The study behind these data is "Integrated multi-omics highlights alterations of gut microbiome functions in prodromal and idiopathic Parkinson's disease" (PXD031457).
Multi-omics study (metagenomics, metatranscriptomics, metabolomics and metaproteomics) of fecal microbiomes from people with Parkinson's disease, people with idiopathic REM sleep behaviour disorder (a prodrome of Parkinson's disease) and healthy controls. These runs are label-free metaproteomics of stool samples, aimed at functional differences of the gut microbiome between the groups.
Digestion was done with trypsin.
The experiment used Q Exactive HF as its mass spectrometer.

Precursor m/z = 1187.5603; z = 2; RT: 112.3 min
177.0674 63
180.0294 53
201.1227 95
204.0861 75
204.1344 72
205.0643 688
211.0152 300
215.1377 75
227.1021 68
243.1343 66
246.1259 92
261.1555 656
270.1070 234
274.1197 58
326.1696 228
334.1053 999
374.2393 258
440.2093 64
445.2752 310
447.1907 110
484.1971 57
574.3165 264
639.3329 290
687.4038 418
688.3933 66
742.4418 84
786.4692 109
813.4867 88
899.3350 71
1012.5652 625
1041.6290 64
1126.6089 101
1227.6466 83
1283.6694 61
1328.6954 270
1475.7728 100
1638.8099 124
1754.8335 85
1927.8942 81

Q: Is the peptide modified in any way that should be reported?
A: Yes (oxidation on M1).

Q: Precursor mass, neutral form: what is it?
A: By the relation M = (m/z − 1.00728) × 2, M is 2373.106 Da.

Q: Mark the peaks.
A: {"y2": 204.1344, "y3": 261.1555, "y4": 374.2393, "y5": 445.2752, "y6": 574.3165, "y7": 687.4038, "y8": 786.4692, "y10": 1012.5652, "y11": 1126.6089, "y12": 1227.6466, "y13": 1328.6954, "y14": 1475.7728, "y15": 1638.8099, "y18": 1927.8942, "b2": 205.0643, "b3": 334.1053, "b4": 447.1907, "b8": 899.3350, "b3-64": 270.1070, "a2": 177.0674, "internal LS": 201.1227, "internal EL-28": 215.1377, "internal PE": 227.1021, "internal EL": 243.1343, "internal PEV": 326.1696, "internal NPEV": 440.2093, "internal PEVLEA": 639.3329}

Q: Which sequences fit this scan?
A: M(ox)GELSSDYFTTNPEVLEAIGGK (confident)

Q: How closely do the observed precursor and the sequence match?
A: Using the theoretical m/z of 1187.5596, one obtains an error of +0.6 ppm.

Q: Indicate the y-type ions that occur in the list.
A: y2, y3, y4, y5, y6, y7, y8, y10, y11, y12, y13, y14, y15 and y18.